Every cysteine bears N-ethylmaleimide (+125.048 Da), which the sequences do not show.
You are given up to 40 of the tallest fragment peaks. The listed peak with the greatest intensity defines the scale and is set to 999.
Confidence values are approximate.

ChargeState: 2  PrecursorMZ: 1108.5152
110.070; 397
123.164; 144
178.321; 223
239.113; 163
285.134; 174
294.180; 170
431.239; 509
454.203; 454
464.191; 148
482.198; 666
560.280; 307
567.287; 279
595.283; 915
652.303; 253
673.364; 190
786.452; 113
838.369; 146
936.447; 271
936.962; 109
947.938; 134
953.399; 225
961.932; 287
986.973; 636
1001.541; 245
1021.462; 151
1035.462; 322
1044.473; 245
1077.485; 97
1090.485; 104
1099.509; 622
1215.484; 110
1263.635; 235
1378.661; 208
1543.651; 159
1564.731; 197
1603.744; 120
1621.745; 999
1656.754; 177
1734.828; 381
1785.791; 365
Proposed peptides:
1. AGDTHLGGEDFDNTLLEHFK [99%]
Modified residues: none
Calculated mass: 2215.0182 Da
Observed mass: 2215.016 Da
Peak identities:
- H immonium, 110.070
- int(TH), 239.113
- int(HF), 285.134
- y2+, 294.180
- y3+, 431.239
- a5+, 454.203
- b5-H2O+, 464.191
- b5+, 482.198
- y4+, 560.280
- a6+, 567.287
- b6+, 595.283
- b7+, 652.303
- y5+, 673.364
- y6+, 786.452
- b9+, 838.369
- y16++, 936.447
- b10+, 953.399
- b18++, 961.932
- y17++, 986.973
- y8+, 1001.541
- b19++, 1035.462
- precursor-H2O++, 1099.509
- b12+, 1215.484
- y10+, 1263.635
- y11+, 1378.661
- b15+, 1543.651
- y13+, 1564.731
- y14-H2O+, 1603.744
- y14+, 1621.745
- b16+, 1656.754
- y15+, 1734.828
- b17+, 1785.791

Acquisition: Species listed for the study: Yarrowia lipolytica and Rhodotorula toruloides. Sample conditions: strain: IFO0880; material: cells; method: label-free data-dependent acquisition, Orbitrap Fusion Lumos. The protein sample was treated with trypsin for digestion. Method used for fragmentation: HCD.